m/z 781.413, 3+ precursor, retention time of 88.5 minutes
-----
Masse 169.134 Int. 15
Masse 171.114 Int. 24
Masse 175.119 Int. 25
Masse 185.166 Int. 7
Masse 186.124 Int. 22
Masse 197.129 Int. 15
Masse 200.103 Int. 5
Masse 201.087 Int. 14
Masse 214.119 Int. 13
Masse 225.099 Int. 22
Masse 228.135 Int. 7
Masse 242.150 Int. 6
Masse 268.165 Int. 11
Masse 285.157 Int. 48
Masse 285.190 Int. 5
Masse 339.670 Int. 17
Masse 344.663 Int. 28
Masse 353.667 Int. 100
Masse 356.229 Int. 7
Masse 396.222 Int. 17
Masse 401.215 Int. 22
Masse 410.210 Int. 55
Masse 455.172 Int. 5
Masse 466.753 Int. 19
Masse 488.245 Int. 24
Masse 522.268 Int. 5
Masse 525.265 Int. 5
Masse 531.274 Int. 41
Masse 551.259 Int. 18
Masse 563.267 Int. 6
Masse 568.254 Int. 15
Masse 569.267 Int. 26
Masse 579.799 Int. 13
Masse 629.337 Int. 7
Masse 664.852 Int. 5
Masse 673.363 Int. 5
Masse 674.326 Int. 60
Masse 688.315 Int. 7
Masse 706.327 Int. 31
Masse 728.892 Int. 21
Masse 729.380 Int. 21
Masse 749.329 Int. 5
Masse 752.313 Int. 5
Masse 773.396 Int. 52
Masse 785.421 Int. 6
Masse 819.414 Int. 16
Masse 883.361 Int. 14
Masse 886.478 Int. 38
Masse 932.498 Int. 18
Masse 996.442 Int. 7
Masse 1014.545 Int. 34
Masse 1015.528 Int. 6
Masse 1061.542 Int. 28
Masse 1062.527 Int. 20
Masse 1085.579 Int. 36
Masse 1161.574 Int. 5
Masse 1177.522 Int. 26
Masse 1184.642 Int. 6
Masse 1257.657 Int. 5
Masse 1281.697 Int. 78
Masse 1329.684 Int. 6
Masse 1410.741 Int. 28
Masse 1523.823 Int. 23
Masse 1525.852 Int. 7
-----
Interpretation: HSGSVTHIIEPVAQLVWSPER (99%)
Molecular formula: C105H164N30O31 | Matched intensity: 75% | Backbone bonds with an ion: 15 of 20 | Protein: LPS-assembly protein LptD (lptD, A1B0G7) | Location: 539-559
Marked peaks: 175.119 is y1+ +R, 401.215 is y3+ +PE, 488.245 is y4+ +S, 674.326 is y5+ +W, 773.396 is y6+ +V, 886.478 is y7+ +L, 1014.545 is y8+ +Q, 1085.579 is y9+ +A, 1184.642 is y10+ +V, 1281.697 is y11+ +P, 1410.741 is y12+ +E, 1523.823 is y13+ +I, 225.099 is b2+ +HS, 569.267 is b6+, 706.327 is b7+ +H, 353.667 is b7++, 819.414 is b8+ +I, 410.210 is b8++, 932.498 is b9+ +I, 466.753 is b9++, 1061.542 is b10+ +E, 531.274 is b10++, 579.799 is b11++ +P, 1257.657 is b12+ +V, 629.337 is b12++, 664.852 is b13++ +A, 785.421 is b15++ +QL, 551.259 is b6-H2O+, 688.315 is b7-H2O+, 344.663 is b7-H2O++, 522.268 is b10-H2O++, 169.134 is int(PV-CO), 171.114 is int(VA), 197.129 is int(PV), 200.103 is int(AQ), 242.150 is int(QL), 268.165 is int(PVA), 396.222 is int(PVAQ)

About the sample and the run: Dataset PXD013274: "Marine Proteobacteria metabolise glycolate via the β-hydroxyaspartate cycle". Sample species: Paracoccus denitrificans PD1222. Enzymatic digestion was performed using trypsin. Data acquired on Q Exactive.